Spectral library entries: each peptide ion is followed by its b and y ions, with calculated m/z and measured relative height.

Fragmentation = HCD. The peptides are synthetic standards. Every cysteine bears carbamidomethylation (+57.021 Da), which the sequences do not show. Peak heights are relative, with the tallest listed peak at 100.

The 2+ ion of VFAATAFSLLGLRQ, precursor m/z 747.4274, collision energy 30
<pre>
- 147.0764 / 19% y1
- 247.1441 / 80% b2
- 303.1775 / 18% y2
- 318.1812 / 79% b3
- 389.2183 / 13% b4
- 416.2616 / 11% y3
- 473.2831 / 60% y4
- 490.2660 / 8% b5
- 561.3031 / 10% b6
- 586.3671 / 36% y5
- 699.4512 / 26% y6
- 786.4832 / 65% y7
- 933.5516 / 100% y8
- 1004.5887 / 74% y9
- 1105.6365 / 82% y10
- 1176.6736 / 47% y11
- 1247.7107 / 68% y12
- 1347.7783 / 3% b13
- 1394.7791 / 3% y13
</pre>

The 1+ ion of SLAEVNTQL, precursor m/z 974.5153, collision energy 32
<pre>
- 201.1234 / 52% b2
- 260.1605 / 22% y2
- 272.1605 / 65% b3
- 361.2082 / 12% y3
- 401.2031 / 100% b4
- 475.2511 / 5% y4
- 500.2715 / 23% b5
- 574.3195 / 2% y5
- 614.3144 / 4% b6
- 715.3621 / 9% b7
</pre>

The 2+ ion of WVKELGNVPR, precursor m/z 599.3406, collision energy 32
<pre>
- 175.1190 / 7% y1
- 272.1717 / 15% y2
- 286.1550 / 16% b2
- 371.2401 / 6% y3
- 414.2500 / 2% b3
- 456.7667 / 90% y8++
- 485.2831 / 4% y4
- 506.3009 / 13% y9++
- 542.3045 / 46% y5
- 543.2925 / 20% b4
- 655.3886 / 57% y6
- 656.3766 / 17% b5
- 713.3981 / 1% b6
- 784.4312 / 84% y7
- 912.5261 / 100% y8
- 926.5094 / 2% b8
- 1011.5945 / 14% y9
- 1023.5622 / 1% b9
</pre>

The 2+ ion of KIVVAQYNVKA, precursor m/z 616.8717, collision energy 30
<pre>
- 218.1499 / 42% y2
- 242.1863 / 20% b2
- 317.2183 / 6% y3
- 341.2547 / 24% b3
- 431.2613 / 10% y4
- 440.3231 / 18% b4
- 458.7662 / 4% b8++
- 511.3603 / 10% b5
- 594.3246 / 12% y5
- 639.4188 / 12% b6
- 722.3832 / 14% y6
- 793.4203 / 52% y7
- 802.4822 / 8% b7
- 892.4887 / 56% y8
- 916.5251 / 24% b8
- 991.5571 / 100% y9
- 1015.5935 / 38% b9
- 1104.6411 / 28% y10
</pre>

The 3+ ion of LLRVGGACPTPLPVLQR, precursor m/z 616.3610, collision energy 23
<pre>
- 227.1754 / 1% b2
- 306.6950 / 13% y5++
- 383.2765 / 1% b3
- 411.7634 / 29% y7++
- 414.2314 / 18% b8++
- 416.2616 / 2% y3
- 462.7578 / 4% b9++
- 510.8137 / 19% y9++
- 513.2817 / 51% b10++
- 515.3300 / 1% y4
- 561.8080 / 5% b11++
- 590.8290 / 3% y10++
- 612.3828 / 56% y5
- 618.3501 / 10% b12++
- 667.4250 / 13% b7
- 725.4669 / 4% y6
- 822.5196 / 100% y7
- 827.4556 / 47% b8
- 923.5673 / 3% y8
- 1020.6201 / 13% y9
- 1025.5560 / 16% b10
- 1235.6929 / 2% b12
</pre>

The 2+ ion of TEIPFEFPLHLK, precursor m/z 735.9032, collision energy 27
<pre>
- 147.1128 / 1% y1
- 231.0975 / 90% b2
- 260.1969 / 3% y2
- 344.1816 / 15% b3
- 397.2558 / 3% y3
- 441.2344 / 1% b4
- 515.7897 / 2% y8++
- 564.3160 / 100% y9++
- 607.3926 / 14% y5
- 620.8581 / 23% y10++
- 754.4610 / 11% y6
- 883.5036 / 11% y7
- 1030.5720 / 8% y8
- 1127.6248 / 72% y9
- 1240.7089 / 3% y10
</pre>

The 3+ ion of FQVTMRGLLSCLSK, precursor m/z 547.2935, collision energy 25
<pre>
- 234.1448 / 2% y2
- 276.1343 / 27% b2
- 375.2027 / 3% b3
- 582.8150 / 3% y10++
- 594.2916 / 2% y5
- 633.3389 / 26% y11++
- 682.8730 / 100% y12++
- 707.3756 / 2% y6
- 746.9023 / 13% y13++
</pre>

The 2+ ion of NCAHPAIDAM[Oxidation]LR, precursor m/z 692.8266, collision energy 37
<pre>
- 175.1190 / 27% y1
- 275.0808 / 100% b2
- 288.2030 / 7% y2
- 346.1180 / 80% b3
- 451.7419 / 7% y8++
- 483.1769 / 40% b4
- 506.2755 / 23% y4
- 520.2713 / 3% y9++
- 621.3025 / 10% y5
- 651.2668 / 3% b6
- 734.3865 / 7% y6
- 805.4236 / 13% y7
- 879.3777 / 7% b8
- 902.4764 / 87% y8
- 950.4149 / 3% b9
- 1039.5353 / 7% y9
</pre>

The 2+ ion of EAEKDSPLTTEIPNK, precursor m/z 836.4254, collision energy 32
<pre>
- 147.1128 / 4% y1
- 201.0870 / 5% b2
- 261.1557 / 10% y2
- 330.1296 / 4% b3
- 358.2085 / 100% y3
- 458.2245 / 2% b4
- 471.2926 / 12% y4
- 573.2515 / 8% b5
- 600.3351 / 4% y5
- 660.2835 / 10% b6
- 671.8643 / 12% y12++
- 701.3828 / 6% y6
- 736.3856 / 5% y13++
- 771.9041 / 3% y14++
- 802.4305 / 6% y7
- 870.4203 / 4% b8
- 915.5146 / 2% y8
- 971.4680 / 4% b9
- 1012.5673 / 17% y9
- 1072.5157 / 2% b10
- 1099.5994 / 13% y10
- 1201.5583 / 8% b11
- 1214.6263 / 15% y11
- 1314.6423 / 15% b12
- 1342.7213 / 3% y12
</pre>

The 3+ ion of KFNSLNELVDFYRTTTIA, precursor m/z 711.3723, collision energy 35
<pre>
- 203.1390 / 40% y2
- 276.1707 / 11% b2
- 295.6685 / 3% b5++
- 304.1867 / 2% y3
- 352.6899 / 3% b6++
- 390.2136 / 11% b3
- 417.2112 / 31% b7++
- 473.7533 / 3% b8++
- 477.2456 / 11% b4
- 590.3297 / 31% b5
- 662.3832 / 15% y6
- 704.3726 / 23% b6
- 813.9174 / 9% b13++
- 825.4465 / 31% y7
- 833.4152 / 100% b7
- 864.4412 / 8% b14++
- 914.9650 / 11% b15++
- 946.4993 / 53% b8
- 965.4889 / 24% b16++
- 972.5149 / 31% y8
- 1045.5676 / 9% b9
- 1087.5419 / 62% y9
- 1160.5946 / 12% b10
- 1186.6102 / 24% y10
</pre>

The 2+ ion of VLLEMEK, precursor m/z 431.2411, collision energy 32
<pre>
- 147.1128 / 20% y1
- 213.1598 / 32% b2
- 276.1554 / 26% y2
- 407.1959 / 47% y3
- 536.2385 / 29% y4
- 649.3225 / 100% y5
- 762.4066 / 40% y6
</pre>

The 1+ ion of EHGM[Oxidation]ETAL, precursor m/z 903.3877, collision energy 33
<pre>
- 267.1088 / 100% b2
- 304.1867 / 11% y3
- 324.1302 / 52% b3
- 471.1656 / 33% b4
- 600.2083 / 29% b5
- 701.2559 / 19% b6
- 772.2930 / 32% b7
- 774.3451 / 18% y7
</pre>

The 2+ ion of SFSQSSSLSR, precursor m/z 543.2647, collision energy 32
<pre>
- 175.1190 / 9% y1
- 235.1077 / 38% b2
- 262.1510 / 6% y2
- 322.1397 / 5% b3
- 375.2350 / 6% y3
- 382.6985 / 2% y7++
- 426.2145 / 1% y8++
- 462.2671 / 12% y4
- 537.2303 / 2% b5
- 549.2991 / 24% y5
- 636.3311 / 65% y6
- 764.3897 / 23% y7
- 851.4218 / 100% y8
</pre>

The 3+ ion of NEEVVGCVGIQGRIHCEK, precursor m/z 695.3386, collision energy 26
<pre>
- 147.1128 / 5% y1
- 244.0928 / 26% b2
- 373.1354 / 28% b3
- 436.1860 / 2% y3
- 472.2038 / 17% b4
- 514.2587 / 2% y8++
- 571.2722 / 4% b5
- 573.2449 / 2% y4
- 599.3115 / 6% y10++
- 648.8457 / 8% y11++
- 686.3290 / 9% y5
- 728.8610 / 9% y12++
- 757.3718 / 100% y13++
- 806.9059 / 93% y14++
- 856.4402 / 42% y15++
- 899.4516 / 2% y7
- 920.9615 / 64% y16++
- 969.4515 / 2% b17++
- 1197.6157 / 2% y10
</pre>